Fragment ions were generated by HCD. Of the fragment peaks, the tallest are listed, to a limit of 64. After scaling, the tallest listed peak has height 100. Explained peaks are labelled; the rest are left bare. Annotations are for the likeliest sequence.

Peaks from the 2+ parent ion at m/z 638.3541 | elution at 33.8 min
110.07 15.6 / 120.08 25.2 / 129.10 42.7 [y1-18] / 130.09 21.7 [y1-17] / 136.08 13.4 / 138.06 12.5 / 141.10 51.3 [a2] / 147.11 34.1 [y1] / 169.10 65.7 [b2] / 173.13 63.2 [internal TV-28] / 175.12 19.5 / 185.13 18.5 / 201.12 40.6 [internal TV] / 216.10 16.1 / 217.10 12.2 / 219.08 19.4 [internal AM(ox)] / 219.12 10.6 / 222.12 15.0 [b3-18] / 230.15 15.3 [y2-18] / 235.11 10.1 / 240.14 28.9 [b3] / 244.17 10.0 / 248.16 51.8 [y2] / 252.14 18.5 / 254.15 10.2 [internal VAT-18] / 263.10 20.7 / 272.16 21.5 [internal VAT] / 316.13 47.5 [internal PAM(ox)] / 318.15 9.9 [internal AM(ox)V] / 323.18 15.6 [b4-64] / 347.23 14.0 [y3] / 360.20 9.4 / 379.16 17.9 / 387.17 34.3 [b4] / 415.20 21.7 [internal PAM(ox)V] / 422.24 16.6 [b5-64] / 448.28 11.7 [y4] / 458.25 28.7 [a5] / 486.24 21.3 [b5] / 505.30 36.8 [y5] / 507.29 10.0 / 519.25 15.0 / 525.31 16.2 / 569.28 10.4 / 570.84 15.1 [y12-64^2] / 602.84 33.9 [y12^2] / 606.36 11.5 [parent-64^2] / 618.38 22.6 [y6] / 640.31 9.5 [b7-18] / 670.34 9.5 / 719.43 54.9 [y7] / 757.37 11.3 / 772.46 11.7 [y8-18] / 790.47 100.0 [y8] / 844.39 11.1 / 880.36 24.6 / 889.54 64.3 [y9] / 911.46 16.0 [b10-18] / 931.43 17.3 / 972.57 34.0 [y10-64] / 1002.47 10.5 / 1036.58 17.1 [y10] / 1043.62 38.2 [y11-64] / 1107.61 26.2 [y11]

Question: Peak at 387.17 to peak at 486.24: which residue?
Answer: The difference is 99.07, which corresponds to valine (V), residue mass 99.07.

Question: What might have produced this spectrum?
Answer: APAM(ox)VATLGTVTK
Conf.: 99%

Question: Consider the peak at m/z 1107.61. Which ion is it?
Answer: The peak at m/z 1107.61 is assigned to y11, which represents the last 11 residues (AMVATLGTVTK), charge 1+.

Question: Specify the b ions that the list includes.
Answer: b2, b3, b4 and b5.

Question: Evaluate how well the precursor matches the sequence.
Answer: That is an error of +2.5 ppm, since the calculated m/z is 638.3525.

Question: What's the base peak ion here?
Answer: Assignment for m/z 790.47: y8, i.e. the last 8 residues (ATLGTVTK), charge 1+.